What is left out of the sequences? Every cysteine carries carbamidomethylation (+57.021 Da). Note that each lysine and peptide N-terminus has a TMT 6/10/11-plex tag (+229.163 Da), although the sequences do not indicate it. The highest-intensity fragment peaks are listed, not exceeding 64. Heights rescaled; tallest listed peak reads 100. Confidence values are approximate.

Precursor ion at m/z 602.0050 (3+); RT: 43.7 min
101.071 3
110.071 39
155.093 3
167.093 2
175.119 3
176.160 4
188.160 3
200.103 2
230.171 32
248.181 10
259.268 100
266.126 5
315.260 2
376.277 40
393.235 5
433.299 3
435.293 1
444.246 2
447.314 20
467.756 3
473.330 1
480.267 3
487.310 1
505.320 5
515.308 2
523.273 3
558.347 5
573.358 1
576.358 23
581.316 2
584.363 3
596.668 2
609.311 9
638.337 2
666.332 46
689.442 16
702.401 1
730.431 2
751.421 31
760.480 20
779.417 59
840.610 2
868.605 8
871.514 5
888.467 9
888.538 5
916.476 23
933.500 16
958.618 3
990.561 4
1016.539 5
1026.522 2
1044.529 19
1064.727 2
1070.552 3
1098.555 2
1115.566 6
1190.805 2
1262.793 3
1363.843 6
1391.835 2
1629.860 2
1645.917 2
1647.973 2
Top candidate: YSEGLHQAIEAK
How sure: 0.99
Next best: -
PTMs: only the fixed ones
Elemental formula: C75[13C]8H132N18[15N]2O24
Mass error: -0.0 ppm
Bonds covered: 11 of 11
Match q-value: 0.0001
From protein: Protein translocase subunit SecA (secA, P28366)
Protein positions: 329-340
Precursor neutral mass: 1802.993 Da
Stretches of unproven order: none
Labelled peaks: y1 (376.277), y2 (447.314), y3 (576.358), y4 (689.442), y5 (760.480), y6 (888.538), b1 (393.235), b2 (480.267), b3 (609.311), b4 (666.332), b5 (779.417), b6 (916.476), b7 (1044.529), b8 (1115.566), y3-H2O (558.347), y6-NH3 (871.514), b7-H2O (1026.522), b8-NH3 (1098.555), a3 (581.316), a4 (638.337), a5 (751.421), a7 (1016.539), internal QA (200.103), internal HQ (266.126), immonium Q (101.071), immonium H (110.071), intact tag (230.171)

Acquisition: The sample under study is from Bacillus subtilis PY79. The sample: strain: PY79; material: mature spores; extract: high pH reversed-phase peptide fraction; fraction: 5. Enzyme: trypsin. MS/MS acquired on Orbitrap Fusion.